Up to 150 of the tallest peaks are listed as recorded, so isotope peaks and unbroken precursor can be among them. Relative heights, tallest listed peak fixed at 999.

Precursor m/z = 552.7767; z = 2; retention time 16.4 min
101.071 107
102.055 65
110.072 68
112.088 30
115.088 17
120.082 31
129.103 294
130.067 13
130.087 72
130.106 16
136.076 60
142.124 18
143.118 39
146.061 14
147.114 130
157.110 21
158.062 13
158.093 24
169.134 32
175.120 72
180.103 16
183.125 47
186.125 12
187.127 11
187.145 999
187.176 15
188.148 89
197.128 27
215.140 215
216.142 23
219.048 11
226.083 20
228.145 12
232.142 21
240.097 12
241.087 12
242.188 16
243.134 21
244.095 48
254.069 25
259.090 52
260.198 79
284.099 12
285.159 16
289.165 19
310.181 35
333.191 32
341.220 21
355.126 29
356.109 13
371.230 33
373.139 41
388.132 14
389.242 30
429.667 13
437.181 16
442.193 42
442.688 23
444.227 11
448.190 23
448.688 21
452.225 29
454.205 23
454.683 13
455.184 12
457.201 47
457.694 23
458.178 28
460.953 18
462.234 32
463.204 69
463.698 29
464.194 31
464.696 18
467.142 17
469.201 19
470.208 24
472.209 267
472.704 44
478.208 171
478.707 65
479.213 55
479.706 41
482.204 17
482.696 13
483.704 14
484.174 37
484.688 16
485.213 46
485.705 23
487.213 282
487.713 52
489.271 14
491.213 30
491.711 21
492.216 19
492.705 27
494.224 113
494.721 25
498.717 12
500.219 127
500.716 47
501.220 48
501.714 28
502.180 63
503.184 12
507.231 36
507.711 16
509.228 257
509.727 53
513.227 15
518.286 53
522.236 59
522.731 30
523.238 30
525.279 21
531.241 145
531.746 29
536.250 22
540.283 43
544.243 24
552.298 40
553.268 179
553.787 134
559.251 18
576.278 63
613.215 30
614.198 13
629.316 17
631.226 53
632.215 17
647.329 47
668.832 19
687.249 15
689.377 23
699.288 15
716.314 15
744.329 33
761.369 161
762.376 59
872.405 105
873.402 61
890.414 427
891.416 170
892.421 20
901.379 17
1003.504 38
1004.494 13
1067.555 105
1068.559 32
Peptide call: TLENEEEIK
Confidence: very strong, 99%
Formula: C46H77N11O20
Monoisotopic mass: 1103.5346 Da
Intensity explained: 42%
Cleavages seen: 8 of 8
Taxon: Saccharomyces cerevisiae
Neutral mass: 1103.539 Da
Peak labels:
ion	m/z
immonium E	102.055
y1-H2O	129.103
y1-NH3	130.087
y1-H2O 13C	130.106
y1	147.114
a2	187.145
a2 13C	188.148
b2-H2O	197.128
b2	215.140
b2 13C	216.142
y2-H2O	242.188
y2	260.198
internal-ENE-H2O	355.126
y3-H2O	371.230
internal-ENE	373.139
y3	389.242
internal-EEEI	501.220
internal-ENEE	502.180
internal-ENEE 13C	503.184
y4	518.286
y5-H2O	629.316
y5	647.329
b6-NH3	699.288
b6	716.314
y6	761.369
y6 13C	762.376
y7-H2O	872.405
y7-H2O 13C	873.402
y7	890.414
y7 13C	891.416
y7 13C2	892.421
y8	1003.504

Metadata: Sample origin: Saccharomyces cerevisiae. Experimental condition: material: mitochondria; genotype: fmp40 deletion; method: Orbitrap Exploris 480, DDA positive mode. The digestion used trypsin. The data were collected using HCD fragmentation.